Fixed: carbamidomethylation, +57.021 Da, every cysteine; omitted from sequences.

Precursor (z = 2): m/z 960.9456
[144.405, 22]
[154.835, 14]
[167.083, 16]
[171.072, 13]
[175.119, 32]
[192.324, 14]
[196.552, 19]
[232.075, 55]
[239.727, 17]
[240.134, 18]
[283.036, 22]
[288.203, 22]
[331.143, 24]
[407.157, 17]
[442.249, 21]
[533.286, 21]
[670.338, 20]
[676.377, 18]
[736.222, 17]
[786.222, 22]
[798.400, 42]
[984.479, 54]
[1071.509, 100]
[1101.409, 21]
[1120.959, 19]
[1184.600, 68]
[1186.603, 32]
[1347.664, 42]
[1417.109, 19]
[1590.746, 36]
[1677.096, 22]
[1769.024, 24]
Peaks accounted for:
ion	m/z
y1 +R	175.119
y2 +L	288.203
y4 +MN	533.286
y5 +H	670.338
y6 +Q	798.400
y7 +W	984.479
y8 +S	1071.509
y9 +L	1184.600
y10 +Y	1347.664
y12 +NE	1590.746
b2 +AC	232.075
b3 +V	331.143
int NEY	407.157
Suggested sequence: ACVNEYLSWQHMNLR (99%)
Elemental formula: C83H125N25O24S2; Calculated mass: 1919.8771 Da; Mass error: -0.2 ppm; Bonds covered: 11 of 14; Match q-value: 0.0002; Source protein: glutathione transferase (gstt1a, A0A671X715); Location: 133-147; Species: Sparus aurata; Observed mass: 1919.877 Da

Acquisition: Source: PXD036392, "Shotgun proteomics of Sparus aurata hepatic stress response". Organism of origin: Sparus aurata. Conditions of this sample: material: liver; trial: hypoxia; time: 48 h. Digest: trypsin. Data acquired on Q Exactive.